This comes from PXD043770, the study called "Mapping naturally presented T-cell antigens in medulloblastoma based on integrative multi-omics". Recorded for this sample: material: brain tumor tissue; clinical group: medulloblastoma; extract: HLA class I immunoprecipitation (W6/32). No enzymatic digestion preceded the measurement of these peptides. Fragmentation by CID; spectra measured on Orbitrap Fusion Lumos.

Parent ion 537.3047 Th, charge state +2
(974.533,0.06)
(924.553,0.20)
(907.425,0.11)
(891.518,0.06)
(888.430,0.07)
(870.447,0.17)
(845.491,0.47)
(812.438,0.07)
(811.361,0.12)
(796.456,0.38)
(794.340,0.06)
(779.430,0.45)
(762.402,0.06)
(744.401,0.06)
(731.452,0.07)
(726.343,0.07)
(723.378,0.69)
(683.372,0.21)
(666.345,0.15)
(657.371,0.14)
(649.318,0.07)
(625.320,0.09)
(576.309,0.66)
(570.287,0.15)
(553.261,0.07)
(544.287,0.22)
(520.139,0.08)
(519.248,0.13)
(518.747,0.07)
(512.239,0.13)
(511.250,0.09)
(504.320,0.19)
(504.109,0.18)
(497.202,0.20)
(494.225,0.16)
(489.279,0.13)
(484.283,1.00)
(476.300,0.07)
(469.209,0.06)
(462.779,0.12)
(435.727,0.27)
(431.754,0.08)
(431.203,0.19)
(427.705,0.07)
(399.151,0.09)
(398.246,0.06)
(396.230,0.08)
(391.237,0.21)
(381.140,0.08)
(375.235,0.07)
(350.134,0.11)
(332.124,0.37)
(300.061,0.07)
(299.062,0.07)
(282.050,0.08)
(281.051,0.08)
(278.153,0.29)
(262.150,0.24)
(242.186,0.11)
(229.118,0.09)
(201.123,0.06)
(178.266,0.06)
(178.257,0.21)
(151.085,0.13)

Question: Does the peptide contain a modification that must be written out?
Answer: None to report.

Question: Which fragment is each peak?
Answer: 278.153 y2 +KM, 391.237 y3 +L, 504.320 y4 +I, 731.452 y6 +NL, 845.491 y7 +N, 974.533 y8 +E, 229.118 b2 +VE, 570.287 b5 +NNL, 683.372 b6 +I, 796.456 b7 +L, 924.553 b8 +K, 462.779 b8(2+), 553.261 b5-17, 666.345 b6-17, 779.430 b7-17, 201.123 a2

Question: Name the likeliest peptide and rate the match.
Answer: {"VENNLILKM": "99%"}
Likely co-fragmented peptide: DSFFSNISR (2+), giving 262.150 y2, 350.134 b3, 375.235 y3, 489.279 y4, 497.202 b4, 576.309 y5, 723.378 y6, 811.361 b7, 870.447 y7